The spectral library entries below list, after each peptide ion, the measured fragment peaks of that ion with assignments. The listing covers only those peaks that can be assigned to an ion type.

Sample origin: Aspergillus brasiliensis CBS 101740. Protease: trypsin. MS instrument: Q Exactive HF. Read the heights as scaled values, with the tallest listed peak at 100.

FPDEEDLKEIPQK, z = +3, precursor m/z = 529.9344
120.081	100 imm F
129.102	96 y1-H2O
130.086	17 y1-NH3
147.113	29 y1
217.133	9 a2
245.129	8 b2
275.171	11 y2
372.225	33 y3
428.268	9 y7^2
480.913	11 y12^3
485.781	9 y8^2
586.198	16 int. PDEED
614.350	11 y5
672.336	12 y11^2
720.860	19 y12^2
Confidence: 0.99

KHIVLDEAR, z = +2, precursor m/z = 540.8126
84.082	50 imm K-NH3
110.071	60 imm H
175.119	61 y1
246.157	40 y2
476.765	88 y8^2
603.311	40 y5
702.377	80 y6
815.458	100 y7
Confidence: 0.99